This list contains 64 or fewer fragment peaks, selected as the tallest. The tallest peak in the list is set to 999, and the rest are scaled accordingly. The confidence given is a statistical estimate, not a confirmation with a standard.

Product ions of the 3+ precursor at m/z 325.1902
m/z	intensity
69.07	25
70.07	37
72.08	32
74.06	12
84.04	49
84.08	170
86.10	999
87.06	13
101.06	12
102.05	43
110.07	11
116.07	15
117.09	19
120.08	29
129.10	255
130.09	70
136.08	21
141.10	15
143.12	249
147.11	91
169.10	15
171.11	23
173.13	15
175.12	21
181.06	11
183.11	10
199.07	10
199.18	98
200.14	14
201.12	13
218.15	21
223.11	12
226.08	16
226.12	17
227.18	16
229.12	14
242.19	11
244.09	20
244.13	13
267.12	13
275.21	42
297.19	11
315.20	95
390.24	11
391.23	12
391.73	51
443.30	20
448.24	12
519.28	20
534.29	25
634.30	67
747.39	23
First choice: LLIDEDKK - likely, 80% or ILLDEDKK - long shot, 15%
Ion assignments (first sequence): 74.06 = y_1++; 84.04 = Imm-E-H2O; 84.08 = Imm-K-NH3; 86.10 = Imm-L/I; 102.05 = Imm-E; 129.10 = y_1-H2O+; 130.09 = y_1-NH3+; 147.11 = y_1+; 199.18 = a_2+; 201.12 = internal ID-CO; 227.18 = b_2+; 229.12 = internal ID; 275.21 = y_2+; 390.24 = y_3+; 519.28 = y_4+; 634.30 = y_5+; 747.39 = y_6+

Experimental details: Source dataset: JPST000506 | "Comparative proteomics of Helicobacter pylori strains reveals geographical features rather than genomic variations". The sample was digested using trypsin.